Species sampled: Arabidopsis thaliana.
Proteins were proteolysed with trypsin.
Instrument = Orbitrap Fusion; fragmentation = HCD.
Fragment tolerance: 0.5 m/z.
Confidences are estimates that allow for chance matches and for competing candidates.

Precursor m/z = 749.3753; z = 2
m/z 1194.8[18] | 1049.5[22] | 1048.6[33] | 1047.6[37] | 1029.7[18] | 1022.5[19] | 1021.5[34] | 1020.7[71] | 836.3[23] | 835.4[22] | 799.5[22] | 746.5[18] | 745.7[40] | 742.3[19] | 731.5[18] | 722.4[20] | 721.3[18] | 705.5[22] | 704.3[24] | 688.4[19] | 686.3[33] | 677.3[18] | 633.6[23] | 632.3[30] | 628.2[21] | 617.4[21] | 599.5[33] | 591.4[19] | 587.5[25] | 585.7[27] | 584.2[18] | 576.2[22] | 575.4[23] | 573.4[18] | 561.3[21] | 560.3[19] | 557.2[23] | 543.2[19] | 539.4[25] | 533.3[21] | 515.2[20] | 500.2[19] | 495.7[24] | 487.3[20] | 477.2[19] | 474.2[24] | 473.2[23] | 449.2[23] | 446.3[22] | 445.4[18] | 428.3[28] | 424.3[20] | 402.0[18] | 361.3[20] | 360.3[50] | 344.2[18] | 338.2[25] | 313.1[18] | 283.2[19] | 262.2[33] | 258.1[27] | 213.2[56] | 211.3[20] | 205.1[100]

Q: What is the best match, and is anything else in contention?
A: IVFLGSSIDDFVAD [near certain]

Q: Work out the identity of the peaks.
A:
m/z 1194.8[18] b11+ | 1049.5[22] none | 1048.6[33] none | 1047.6[37] b10+ | 1029.7[18] b10-H2O+ | 1022.5[19] none | 1021.5[34] none | 1020.7[71] none | 836.3[23] none | 835.4[22] none | 799.5[22] b8-H2O+ | 746.5[18] none | 745.7[40] none | 742.3[19] none | 731.5[18] none | 722.4[20] none | 721.3[18] none | 705.5[22] none | 704.3[24] b7+ | 688.4[19] none | 686.3[33] b7-H2O+ | 677.3[18] none | 633.6[23] none | 632.3[30] none | 628.2[21] none | 617.4[21] b6+ | 599.5[33] b6-H2O+ | 591.4[19] none | 587.5[25] none | 585.7[27] none | 584.2[18] none | 576.2[22] none | 575.4[23] none | 573.4[18] none | 561.3[21] none | 560.3[19] none | 557.2[23] none | 543.2[19] none | 539.4[25] none | 533.3[21] none | 515.2[20] none | 500.2[19] none | 495.7[24] none | 487.3[20] none | 477.2[19] none | 474.2[24] none | 473.2[23] b4+ | 449.2[23] none | 446.3[22] none | 445.4[18] a4+ | 428.3[28] none | 424.3[20] none | 402.0[18] none | 361.3[20] none | 360.3[50] b3+ | 344.2[18] none | 338.2[25] none | 313.1[18] none | 283.2[19] none | 262.2[33] none | 258.1[27] none | 213.2[56] b2+ | 211.3[20] none | 205.1[100] y2+

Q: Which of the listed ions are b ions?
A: b2, b3, b4, b6, b7, b10 and b11.